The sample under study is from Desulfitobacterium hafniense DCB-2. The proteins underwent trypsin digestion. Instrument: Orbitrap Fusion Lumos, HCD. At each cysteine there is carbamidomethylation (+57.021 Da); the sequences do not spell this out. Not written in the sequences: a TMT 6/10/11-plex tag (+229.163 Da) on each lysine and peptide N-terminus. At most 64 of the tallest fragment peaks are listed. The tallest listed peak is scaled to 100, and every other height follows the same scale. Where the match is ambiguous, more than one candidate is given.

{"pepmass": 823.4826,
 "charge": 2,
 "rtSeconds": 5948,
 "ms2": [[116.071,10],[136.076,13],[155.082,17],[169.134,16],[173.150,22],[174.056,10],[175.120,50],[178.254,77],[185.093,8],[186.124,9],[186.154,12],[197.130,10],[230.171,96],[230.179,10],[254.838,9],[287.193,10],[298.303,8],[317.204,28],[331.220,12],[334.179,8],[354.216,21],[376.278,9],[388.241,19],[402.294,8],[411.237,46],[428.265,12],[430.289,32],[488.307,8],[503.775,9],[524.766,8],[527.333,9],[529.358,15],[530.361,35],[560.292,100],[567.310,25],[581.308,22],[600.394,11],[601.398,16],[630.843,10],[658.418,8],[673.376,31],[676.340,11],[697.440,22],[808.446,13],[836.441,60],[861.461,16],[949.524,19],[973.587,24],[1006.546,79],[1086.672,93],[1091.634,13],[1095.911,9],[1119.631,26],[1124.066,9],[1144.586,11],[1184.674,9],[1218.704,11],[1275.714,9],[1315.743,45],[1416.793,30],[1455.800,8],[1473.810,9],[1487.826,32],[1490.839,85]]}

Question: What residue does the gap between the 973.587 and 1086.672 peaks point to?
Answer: Difference 113.085, in line with leucine or isoleucine (L/I) (residue mass 113.084).

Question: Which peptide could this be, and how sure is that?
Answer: TGGDIYLGIVGPVR
Probability: 99%

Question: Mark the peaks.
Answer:
mz,ion
175.120,y1
428.265,y4
527.333,y5
697.440,y7
973.587,y9
1086.672,y10
1315.743,y13
331.220,b1
388.241,b2
560.292,b4
673.376,b5
836.441,b6
949.524,b7
1006.546,b8
1119.631,b9
1218.704,b10
1275.714,b11
354.216,y3-NH3
411.237,y4-NH3
1184.674,y11-NH3
808.446,a6
1091.634,a9
155.082,int(GP)
169.134,int(PV-CO)
197.130,int(PV)
334.179,int(YLG)
136.076,imm Y
230.171,tag ion

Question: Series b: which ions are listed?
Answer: b1, b2, b4, b5, b6, b7, b8, b9, b10 and b11.

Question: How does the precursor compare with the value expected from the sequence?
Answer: Referenced to the computed m/z of 823.4774, the error is +6.3 ppm.

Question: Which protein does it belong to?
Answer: Stage IV sporulation protein A (Dhaf_3378, B8G2P6), residues 14 to 27.